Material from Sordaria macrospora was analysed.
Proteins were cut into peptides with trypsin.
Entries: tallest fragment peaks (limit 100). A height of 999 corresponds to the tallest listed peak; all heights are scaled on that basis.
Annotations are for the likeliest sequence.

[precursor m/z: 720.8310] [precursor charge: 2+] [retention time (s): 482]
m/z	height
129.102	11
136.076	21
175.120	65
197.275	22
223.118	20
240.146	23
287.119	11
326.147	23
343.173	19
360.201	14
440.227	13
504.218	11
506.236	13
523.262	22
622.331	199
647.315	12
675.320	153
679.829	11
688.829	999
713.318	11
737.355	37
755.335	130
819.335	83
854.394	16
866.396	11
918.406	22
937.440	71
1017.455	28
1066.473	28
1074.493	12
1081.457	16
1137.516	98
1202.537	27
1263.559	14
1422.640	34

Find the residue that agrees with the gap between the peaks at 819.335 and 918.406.
The peaks are 99.071 apart, matching valine (V) with residue mass 99.068.

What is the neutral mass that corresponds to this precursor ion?
The value is 1439.647 Da, the product of (m/z − 1.00728) and 2.

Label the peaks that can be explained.
  688.829 precursor-CH4SO^2+
  622.331 y5
  755.335 b7-CH4SO
  1137.516 y10
  819.335 b7
  937.440 y8
  175.120 y1
  737.355 y6
  1066.473 y9
  1202.537 b11-CH4SO
  240.146 b2-CH4SO
  918.406 b8
  523.262 y4
  136.076 imm Y
  343.173 y3-NH3
  1081.457 b9
  360.201 y3
  440.227 b4-CH4SO
  506.236 y4-NH3
  647.315 y11^2+
  866.396 y7
  504.218 b4
  287.119 b2-NH3

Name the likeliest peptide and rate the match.
M(+15.99)RAEAEDVYGQR
Conf.: near certain